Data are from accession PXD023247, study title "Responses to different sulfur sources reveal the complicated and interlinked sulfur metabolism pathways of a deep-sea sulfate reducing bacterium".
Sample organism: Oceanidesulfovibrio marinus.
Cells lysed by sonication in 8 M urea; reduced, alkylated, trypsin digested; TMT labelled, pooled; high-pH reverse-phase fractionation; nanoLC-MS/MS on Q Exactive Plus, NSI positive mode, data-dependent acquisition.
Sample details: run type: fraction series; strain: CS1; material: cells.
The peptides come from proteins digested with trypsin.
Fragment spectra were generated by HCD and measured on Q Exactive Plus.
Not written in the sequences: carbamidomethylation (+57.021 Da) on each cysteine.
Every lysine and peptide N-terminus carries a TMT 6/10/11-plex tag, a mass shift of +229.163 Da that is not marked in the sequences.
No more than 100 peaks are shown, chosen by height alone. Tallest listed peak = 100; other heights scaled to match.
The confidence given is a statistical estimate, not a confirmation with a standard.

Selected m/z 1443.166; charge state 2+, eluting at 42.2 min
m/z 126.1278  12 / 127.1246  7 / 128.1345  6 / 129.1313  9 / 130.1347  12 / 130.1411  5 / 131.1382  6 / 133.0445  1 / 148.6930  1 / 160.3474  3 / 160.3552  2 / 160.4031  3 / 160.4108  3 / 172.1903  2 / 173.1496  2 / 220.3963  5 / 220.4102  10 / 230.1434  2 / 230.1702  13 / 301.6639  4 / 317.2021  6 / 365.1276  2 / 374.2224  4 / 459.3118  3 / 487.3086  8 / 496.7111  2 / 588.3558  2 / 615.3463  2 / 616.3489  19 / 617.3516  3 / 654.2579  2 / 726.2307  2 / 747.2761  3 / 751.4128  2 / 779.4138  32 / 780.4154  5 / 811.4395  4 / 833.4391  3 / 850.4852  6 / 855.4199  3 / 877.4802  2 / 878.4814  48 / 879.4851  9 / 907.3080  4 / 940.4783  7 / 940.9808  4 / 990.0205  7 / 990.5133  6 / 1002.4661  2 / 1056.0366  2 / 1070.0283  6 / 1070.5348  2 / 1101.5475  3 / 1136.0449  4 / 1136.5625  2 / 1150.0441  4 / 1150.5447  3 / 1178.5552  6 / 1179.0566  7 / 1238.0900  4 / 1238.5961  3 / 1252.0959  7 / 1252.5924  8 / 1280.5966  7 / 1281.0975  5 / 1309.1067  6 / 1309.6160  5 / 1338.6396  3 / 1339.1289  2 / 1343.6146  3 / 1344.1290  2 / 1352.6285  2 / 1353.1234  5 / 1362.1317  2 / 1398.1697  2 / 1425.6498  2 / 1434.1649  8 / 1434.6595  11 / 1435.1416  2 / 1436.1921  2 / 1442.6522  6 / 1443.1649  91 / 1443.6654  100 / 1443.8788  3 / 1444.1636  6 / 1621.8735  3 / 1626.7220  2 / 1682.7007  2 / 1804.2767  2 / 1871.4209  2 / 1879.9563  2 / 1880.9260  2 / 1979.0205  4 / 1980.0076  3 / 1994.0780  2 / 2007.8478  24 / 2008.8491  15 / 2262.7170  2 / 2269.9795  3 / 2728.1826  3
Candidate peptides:
1. SGLEYVPCKEEEVCCGFGGSY, very strong, 99%
Modifications: only the fixed ones
Elemental formula: C119[13C]8H191N27[15N]2O41S3
Calculated monoisotopic mass: 2884.3123 Da
Cleavages seen: 16 of 20
Specificity: one end was not made by the enzyme
Order taken from the database: P7-E10
Labelled peaks:
ion	m/z
reporter	126.13
reporter	127.12
reporter	128.13
reporter	129.13
reporter	130.13
reporter	130.14
reporter	131.14
C(cam) immonium	133.04
whole tag	230.17
b1	317.20
internal CGF	365.13
b2	374.22
a3	459.31
b3	487.31
a4	588.36
internal PCK	615.35
b4	616.35
b4 13C	617.35
y7	747.28
b5	779.41
b5 13C	780.42
b10++	811.44
a6	850.49
b6	878.48
b6 13C	879.49
y8	907.31
b12++	940.48
b12++ 13C	940.98
b13++	990.02
b13++ 13C	990.51
b14++	1070.03
b14++ 13C	1070.53
b15++	1150.04
b15++ 13C	1150.54
b16++	1178.56
b16++ 13C	1179.06
b17++	1252.10
b17++ 13C	1252.59
b18++	1280.60
b18++ 13C	1281.10
b19++	1309.11
b19++ 13C	1309.62
b20-H2O++	1343.61
b20++	1352.63
b20++ 13C	1353.12
precursor-H2O++	1434.16
precursor-H2O++ 13C	1434.66
precursor++	1443.16
precursor++ 13C	1443.67
precursor++ 13C2	1444.16
b10	1621.87
b12	1879.96
b13	1979.02
b13 13C	1980.01
y15	2007.85
y15 13C	2008.85
y17	2269.98